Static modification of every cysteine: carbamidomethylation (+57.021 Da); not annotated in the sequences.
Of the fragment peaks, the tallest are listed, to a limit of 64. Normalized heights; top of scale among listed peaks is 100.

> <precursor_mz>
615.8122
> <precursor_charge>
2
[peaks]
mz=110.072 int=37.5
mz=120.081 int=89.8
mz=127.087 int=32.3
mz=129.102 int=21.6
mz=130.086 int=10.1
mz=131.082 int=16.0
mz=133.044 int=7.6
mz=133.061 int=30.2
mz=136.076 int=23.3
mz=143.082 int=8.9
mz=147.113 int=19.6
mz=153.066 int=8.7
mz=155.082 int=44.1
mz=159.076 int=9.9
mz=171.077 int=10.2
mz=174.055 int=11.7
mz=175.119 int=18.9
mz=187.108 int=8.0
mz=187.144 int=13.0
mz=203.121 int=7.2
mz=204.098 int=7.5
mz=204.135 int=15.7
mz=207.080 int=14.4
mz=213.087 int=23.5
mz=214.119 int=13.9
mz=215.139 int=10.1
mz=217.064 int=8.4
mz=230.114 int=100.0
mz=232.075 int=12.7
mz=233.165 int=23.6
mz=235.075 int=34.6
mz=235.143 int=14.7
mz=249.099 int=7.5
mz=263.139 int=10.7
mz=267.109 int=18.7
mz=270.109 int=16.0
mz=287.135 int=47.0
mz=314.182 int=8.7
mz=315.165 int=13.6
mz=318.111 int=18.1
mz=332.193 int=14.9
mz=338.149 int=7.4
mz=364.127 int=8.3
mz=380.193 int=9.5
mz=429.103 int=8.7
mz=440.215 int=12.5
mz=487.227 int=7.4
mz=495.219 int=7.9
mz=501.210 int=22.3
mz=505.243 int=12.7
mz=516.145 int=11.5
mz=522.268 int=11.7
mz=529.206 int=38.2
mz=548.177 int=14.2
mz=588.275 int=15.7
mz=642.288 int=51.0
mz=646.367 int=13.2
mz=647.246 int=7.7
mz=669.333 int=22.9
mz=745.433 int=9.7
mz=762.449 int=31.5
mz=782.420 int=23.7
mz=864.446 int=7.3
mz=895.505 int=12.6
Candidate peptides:
#1 M[Oxidation]STLLFW[Trp->Kynurenin]QGK (90%)
Modified residues: oxidation on M1 and oxidation to kynurenine on W7
Formula: C56H87N13O16S
Calculated mass: 1229.6114 Da
Precursor mass error: -1.3 ppm
Intensity explained: 30%
Cleavages seen: 8 of 9
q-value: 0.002
Precursor neutral mass: 1229.610 Da
Residues the ladder does not order: M1-S2
Peak assignments:
120.081	imm F
129.102	y1-18
130.086	y1-17
147.113	y1
171.077	b2-64
187.108	y2-17
204.135	y2
207.080	a2
217.064	b2-18
235.075	b2
314.182	y3-18
315.165	y3-17
318.111	b3-18
332.193	y3
505.243	y4-17
522.268	y4
669.333	y5
782.420	y6
895.505	y7

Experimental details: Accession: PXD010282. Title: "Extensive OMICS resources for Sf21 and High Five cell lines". Species in the dataset: Spodoptera frugiperda and Trichoplusia ni. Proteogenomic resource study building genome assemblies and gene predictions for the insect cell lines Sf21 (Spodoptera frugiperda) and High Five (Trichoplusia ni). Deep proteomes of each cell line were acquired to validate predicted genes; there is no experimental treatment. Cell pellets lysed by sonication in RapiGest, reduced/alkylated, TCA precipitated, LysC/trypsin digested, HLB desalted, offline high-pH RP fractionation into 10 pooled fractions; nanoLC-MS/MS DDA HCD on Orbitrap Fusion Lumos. Conditions of this sample: strain: Sf21; material: cells; extract: tryptic peptides, high pH reversed-phase prefractionated; method: MaxQuant Andromeda peak list, HCD FTMS. The enzyme used for digestion was trypsin. Fragment peaks have been charge-reduced to 1+ wherever their charge could be determined.